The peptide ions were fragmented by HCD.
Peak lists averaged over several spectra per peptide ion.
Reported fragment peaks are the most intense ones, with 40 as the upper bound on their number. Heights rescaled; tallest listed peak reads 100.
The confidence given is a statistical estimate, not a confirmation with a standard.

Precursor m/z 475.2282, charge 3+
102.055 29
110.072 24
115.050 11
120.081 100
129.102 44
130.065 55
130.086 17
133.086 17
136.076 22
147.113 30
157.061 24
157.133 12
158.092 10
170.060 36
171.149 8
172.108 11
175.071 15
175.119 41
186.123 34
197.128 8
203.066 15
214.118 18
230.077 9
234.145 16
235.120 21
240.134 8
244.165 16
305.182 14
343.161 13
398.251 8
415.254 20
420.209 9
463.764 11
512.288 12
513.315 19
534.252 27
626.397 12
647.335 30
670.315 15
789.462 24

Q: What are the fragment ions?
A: 102.055 immonium E, 120.081 immonium F, 129.102 y(1)-H2O, 130.086 y(1)-NH3, 147.113 y(1), 186.123 a(2), 214.118 b(2), 234.145 y(2), 305.182 y(3), 343.161 b(3), 420.209 y(4), 534.252 y(5), 647.335 y(6)

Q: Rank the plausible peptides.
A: NVEASFELNDASK - confident, 99%

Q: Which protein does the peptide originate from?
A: Nucleotide-binding protein YajQ (yajQ, P0A8E7), residues 34 to 46.

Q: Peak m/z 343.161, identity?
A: m/z 343.161 is identified as b(3), representing the first 3 residues (NVE), charge 1+.

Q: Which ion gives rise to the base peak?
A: m/z 120.081: immonium F, the immonium ion of phenylalanine.